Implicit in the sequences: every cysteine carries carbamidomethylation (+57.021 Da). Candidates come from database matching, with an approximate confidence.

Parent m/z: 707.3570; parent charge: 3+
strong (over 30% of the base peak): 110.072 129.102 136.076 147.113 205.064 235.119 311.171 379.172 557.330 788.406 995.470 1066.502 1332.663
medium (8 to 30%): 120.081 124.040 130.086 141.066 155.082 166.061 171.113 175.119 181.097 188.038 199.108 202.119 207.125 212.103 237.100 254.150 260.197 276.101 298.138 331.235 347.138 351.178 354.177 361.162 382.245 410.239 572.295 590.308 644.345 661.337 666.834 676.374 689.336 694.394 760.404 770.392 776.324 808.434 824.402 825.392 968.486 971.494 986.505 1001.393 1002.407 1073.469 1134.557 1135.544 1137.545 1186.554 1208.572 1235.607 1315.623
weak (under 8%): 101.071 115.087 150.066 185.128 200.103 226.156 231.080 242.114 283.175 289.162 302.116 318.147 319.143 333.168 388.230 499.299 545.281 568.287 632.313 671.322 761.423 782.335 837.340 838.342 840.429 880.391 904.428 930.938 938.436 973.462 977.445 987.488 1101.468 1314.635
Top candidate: GSPHPGVGVPTYYNHPEALK
P(correct): 0.99
Other contenders: n/a
Modified residues: none; Formula: C97H142N26O28; Calculated monoisotopic mass: 2119.0487 Da; Bond coverage: 14 of 19; Protein match: Mitotic deacetylase-associated SANT domain protein (MIDEAS, Q6PJG2); Observed mass: 2119.049 Da; Order not fixed by the main ion series: G1-P3, P5-V7, P16-E17
Identified fragments: H immonium 110.07; y(1)-H2O+ 129.10; y(1)-NH3+ 130.09; Y immonium 136.08; y(1)+ 147.11; int PG 155.08; int PT-CO 171.11; int PT-H2O 181.10; int AL 185.13; int PT 199.11; int PH-CO 207.13; int PH 235.12; b(3)+ 242.11; int PGV 254.15; y(2)+ 260.20; int PEA 298.14; int PGVG 311.17; y(3)+ 331.24; a(4)+ 351.18; b(4)-H2O+ 361.16; b(4)+ 379.17; int PGVGV 410.24; int PHPGVG 545.28; y(5)+ 557.33; b(7)+ 632.31; y(11)++ 666.83; b(8)-H2O+ 671.32; y(6)-H2O+ 676.37; b(8)+ 689.34; y(6)+ 694.39; b(9)-H2O+ 770.39; b(9)+ 788.41; y(7)+ 808.43; b(18)++ 930.94; b(11)-H2O+ 968.49; y(8)+ 971.49; b(11)+ 986.51; b(19)++ 987.49; y(9)+ 1134.56; y(10)+ 1235.61; y(11)-H2O+ 1314.64; y(11)-NH3+ 1315.62; y(11)+ 1332.66

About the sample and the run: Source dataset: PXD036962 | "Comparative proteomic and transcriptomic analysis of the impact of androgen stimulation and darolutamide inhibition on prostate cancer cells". Organism(s): Homo sapiens. Sample conditions: strain: VCaP; material: prostate cancer cell line. Peptides were generated by digestion with trypsin. Instrument: Q Exactive Plus (fragmentation by HCD).